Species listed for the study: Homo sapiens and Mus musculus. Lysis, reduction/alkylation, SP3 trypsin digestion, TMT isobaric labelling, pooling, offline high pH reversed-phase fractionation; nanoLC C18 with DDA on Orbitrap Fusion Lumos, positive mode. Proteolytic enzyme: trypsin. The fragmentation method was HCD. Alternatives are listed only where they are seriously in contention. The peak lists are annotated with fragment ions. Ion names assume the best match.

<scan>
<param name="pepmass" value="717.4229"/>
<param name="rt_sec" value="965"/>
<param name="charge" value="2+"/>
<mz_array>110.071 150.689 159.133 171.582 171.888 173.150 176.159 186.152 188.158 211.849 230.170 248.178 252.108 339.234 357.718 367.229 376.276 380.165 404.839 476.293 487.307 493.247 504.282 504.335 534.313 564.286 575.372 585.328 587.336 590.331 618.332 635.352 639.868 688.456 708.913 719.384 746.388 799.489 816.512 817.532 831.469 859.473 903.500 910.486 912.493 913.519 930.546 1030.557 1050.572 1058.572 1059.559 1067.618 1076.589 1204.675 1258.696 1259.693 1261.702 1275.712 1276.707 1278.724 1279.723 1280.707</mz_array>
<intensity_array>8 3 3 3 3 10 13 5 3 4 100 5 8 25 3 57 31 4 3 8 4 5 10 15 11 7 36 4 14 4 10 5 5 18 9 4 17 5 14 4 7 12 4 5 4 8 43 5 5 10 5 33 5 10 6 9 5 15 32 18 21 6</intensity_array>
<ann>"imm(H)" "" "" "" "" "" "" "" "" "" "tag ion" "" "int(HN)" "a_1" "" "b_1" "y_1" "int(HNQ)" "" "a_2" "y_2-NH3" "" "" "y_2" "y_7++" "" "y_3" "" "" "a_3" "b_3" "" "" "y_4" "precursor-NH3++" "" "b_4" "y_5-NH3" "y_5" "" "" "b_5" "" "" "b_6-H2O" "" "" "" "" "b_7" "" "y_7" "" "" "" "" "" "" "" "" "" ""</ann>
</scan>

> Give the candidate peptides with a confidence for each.
(tmt)-HHNQLAQK(tmt)
Conf.: secure